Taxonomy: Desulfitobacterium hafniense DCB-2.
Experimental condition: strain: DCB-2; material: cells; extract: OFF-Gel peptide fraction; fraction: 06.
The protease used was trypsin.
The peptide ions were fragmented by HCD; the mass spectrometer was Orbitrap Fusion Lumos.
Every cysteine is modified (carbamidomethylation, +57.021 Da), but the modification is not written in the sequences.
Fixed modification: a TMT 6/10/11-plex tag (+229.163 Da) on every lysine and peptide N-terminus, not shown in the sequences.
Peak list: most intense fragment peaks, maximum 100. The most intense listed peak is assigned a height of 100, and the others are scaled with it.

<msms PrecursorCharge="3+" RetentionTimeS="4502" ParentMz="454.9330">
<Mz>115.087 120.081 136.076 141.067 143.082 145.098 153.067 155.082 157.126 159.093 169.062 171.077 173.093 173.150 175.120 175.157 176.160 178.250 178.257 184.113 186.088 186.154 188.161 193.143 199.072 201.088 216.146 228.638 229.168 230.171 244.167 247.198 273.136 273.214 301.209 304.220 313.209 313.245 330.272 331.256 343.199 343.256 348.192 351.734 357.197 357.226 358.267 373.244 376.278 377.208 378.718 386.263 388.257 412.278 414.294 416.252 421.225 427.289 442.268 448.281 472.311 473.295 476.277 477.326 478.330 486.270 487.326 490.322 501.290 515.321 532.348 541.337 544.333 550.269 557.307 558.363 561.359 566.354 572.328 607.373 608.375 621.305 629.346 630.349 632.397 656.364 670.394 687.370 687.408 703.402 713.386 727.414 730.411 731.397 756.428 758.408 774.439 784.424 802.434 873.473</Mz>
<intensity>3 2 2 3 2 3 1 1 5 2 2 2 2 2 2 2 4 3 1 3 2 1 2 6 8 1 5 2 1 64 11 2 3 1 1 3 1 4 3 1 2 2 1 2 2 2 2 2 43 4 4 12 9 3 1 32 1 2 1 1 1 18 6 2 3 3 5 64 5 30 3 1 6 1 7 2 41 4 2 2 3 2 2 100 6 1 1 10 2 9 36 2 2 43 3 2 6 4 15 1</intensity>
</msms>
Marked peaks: 376.278 -> y1, 490.322 -> y2, 561.359 -> y3, 632.397 -> y4, 416.252 -> b1, 515.321 -> b2, 630.349 -> b3, 731.397 -> b4, 802.434 -> b5, 873.473 -> b6, 358.267 -> y1-H2O, 472.311 -> y2-H2O, 473.295 -> y2-NH3, 544.333 -> y3-NH3, 713.386 -> b4-H2O, 784.424 -> b5-H2O, 388.257 -> a1, 487.326 -> a2, 703.402 -> a4, 774.439 -> a5, 115.087 -> internal AA-CO, 143.082 -> internal AA, 145.098 -> internal TA-CO, 155.082 -> internal TA-H2O, 173.093 -> internal TA, 186.088 -> internal AN, 159.093 -> imm(W), 230.171 -> whole tag
Match: WVDTAANK
Confidence in the match: 99%
Elemental formula: C56[13C]8H101N13[15N]2O17 | Monoisotopic mass: 1361.7709 Da | Cleavages seen: 7 of 7 | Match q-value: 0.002 | Protein match: Large ribosomal subunit protein uL23 (rplW, B8G1W8) | Position in protein: 29-36 | Organism: Desulfitobacterium hafniense | Termini: one end was not made by the enzyme